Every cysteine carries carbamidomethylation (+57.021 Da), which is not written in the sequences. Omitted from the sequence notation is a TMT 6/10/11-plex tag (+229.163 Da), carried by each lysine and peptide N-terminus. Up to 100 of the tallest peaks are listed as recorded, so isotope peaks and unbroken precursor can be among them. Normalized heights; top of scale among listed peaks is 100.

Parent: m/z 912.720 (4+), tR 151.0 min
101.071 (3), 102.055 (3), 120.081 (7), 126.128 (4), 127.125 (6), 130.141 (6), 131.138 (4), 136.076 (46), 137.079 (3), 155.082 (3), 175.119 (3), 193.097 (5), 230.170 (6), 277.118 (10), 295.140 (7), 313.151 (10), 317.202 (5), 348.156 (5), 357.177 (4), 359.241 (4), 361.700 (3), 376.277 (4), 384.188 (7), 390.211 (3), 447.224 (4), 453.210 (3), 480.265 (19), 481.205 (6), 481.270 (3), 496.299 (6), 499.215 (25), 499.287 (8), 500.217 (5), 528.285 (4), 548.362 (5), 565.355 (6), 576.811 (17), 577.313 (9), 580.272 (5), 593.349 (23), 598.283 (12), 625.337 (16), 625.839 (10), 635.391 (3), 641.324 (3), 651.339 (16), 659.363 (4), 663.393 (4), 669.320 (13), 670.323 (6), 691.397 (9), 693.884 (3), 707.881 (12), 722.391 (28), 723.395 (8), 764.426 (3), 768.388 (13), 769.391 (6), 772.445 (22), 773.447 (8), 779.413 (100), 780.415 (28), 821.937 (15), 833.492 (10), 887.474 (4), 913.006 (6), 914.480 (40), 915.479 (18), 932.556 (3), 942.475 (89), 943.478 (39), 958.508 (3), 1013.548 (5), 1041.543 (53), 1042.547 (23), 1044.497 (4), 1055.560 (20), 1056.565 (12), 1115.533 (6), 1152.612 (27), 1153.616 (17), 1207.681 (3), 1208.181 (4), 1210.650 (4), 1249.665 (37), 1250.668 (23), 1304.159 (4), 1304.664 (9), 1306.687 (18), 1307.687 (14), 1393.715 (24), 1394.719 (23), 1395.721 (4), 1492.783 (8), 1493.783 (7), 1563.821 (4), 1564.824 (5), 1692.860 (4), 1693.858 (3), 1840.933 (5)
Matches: {"SYIEGYVPSQADVAVFEAVSGPPPADLYHALR": 0.99}
Chemical formula: C165[13C]4H252N39[15N]O50 | Calculated monoisotopic mass: 3646.8511 Da | Bonds covered: 22 of 31 | Protein: Elongation factor 1-beta (EEF1B2, A0ABI7ZC41) | Protein's organism: Felis catus | Neutral mass: 3646.851 Da
Ion assignments:
  175.119 y1
  359.241 y3
  496.299 y4
  659.363 y5
  772.445 y6
  887.474 y7
  958.508 y8
  1055.560 y9
  528.285 y9(2+)
  1152.612 y10
  576.811 y10(2+)
  1249.665 y11
  625.337 y11(2+)
  1306.687 y12
  1393.715 y13
  1492.783 y14
  1563.821 y15
  1692.860 y16
  1304.159 y25(2+)
  317.202 b1
  480.265 b2
  593.349 b3
  722.391 b4
  779.413 b5
  942.475 b6
  1041.543 b7
  565.355 a3
  914.480 a6
  1013.548 a7
  155.082 int GP
  277.118 int FE
  295.140 int PSQ-H2O
  313.151 int PSQ
  348.156 int FEA
  357.177 int ADVA
  384.188 int PSQA
  447.224 int YVPS
  499.215 int PSQAD
  598.283 int PSQADV
  101.071 immonium Q
  102.055 immonium E
  120.081 immonium F
  136.076 immonium Y
  230.170 cleaved tag
  126.128 tag reporter
  127.125 tag reporter
  130.141 tag reporter
  131.138 tag reporter
  137.079 immonium Y 13C
  481.270 b2 13C
  500.217 int PSQAD 13C
  577.313 y10(2+) 13C
  625.839 y11(2+) 13C
  723.395 b4 13C
  773.447 y6 13C
  780.415 b5 13C
  915.479 a6 13C
  943.478 b6 13C
  1042.547 b7 13C
  1056.565 y9 13C
  1153.616 y10 13C
  1250.668 y11 13C
  1304.664 y25(2+) 13C
  1307.687 y12 13C
  1394.719 y13 13C
  1395.721 y13 13C2
  1493.783 y14 13C
  1564.824 y15 13C
  1693.858 y16 13C

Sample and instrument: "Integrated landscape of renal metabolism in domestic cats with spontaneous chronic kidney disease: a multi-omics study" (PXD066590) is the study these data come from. Taxonomy: Felis catus. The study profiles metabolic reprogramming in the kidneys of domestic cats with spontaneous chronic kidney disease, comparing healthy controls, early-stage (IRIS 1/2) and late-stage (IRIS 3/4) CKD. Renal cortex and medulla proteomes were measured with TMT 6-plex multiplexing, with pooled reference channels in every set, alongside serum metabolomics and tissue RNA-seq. Sample details: material: kidney medulla. For digestion, trypsin was used. The experiment used Orbitrap Fusion Lumos as its mass spectrometer.